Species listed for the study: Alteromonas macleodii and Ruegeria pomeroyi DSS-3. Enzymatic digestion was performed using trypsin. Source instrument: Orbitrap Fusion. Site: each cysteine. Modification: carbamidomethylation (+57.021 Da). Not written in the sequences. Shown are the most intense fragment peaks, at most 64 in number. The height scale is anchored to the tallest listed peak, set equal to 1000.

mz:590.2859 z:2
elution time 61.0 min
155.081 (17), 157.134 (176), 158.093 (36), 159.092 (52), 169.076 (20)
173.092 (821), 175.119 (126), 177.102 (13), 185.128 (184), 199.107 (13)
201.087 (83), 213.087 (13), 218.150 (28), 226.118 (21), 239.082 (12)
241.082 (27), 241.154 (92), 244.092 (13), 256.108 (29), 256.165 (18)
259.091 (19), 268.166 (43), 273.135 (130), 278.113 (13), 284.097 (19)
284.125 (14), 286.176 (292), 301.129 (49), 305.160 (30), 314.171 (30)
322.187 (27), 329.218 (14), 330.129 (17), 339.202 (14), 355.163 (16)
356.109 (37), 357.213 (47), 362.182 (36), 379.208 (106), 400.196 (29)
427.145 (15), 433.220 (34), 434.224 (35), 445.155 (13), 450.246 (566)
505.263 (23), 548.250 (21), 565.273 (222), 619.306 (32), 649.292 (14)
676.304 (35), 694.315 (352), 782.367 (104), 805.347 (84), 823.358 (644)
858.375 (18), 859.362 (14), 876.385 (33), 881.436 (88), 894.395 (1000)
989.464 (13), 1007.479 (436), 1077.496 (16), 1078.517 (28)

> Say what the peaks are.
{"175.119": "y1", "322.187": "y2", "379.208": "y3", "450.246": "y4", "565.273": "y5", "694.315": "y6", "823.358": "y7", "894.395": "y8", "1007.479": "y9", "1078.517": "y10", "173.092": "b2", "286.176": "b3", "357.213": "b4", "858.375": "b9", "158.093": "y1-NH3", "305.160": "y2-NH3", "362.182": "y3-NH3", "433.220": "y4-NH3", "548.250": "y5-NH3", "676.304": "y6-H2O", "805.347": "y7-H2O", "876.385": "y8-H2O", "989.464": "y9-H2O", "155.081": "b2-H2O", "268.166": "b3-H2O", "339.202": "b4-H2O", "329.218": "a4", "157.134": "int AL-CO", "185.128": "int AL", "201.087": "int AE", "241.082": "int EE-H2O", "244.092": "int DAG", "256.165": "int ALA", "259.091": "int EE", "314.171": "int LAE", "330.129": "int AEE", "445.155": "int AEED"}

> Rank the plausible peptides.
TALAEEDAGFR, confident, 99%
Likely also present: NWVYNASEAK (2+), giving y2 218.150, b2 301.129, b3 400.196, y4 434.224, y5 505.263, y6 619.306, y7 782.367, y8 881.436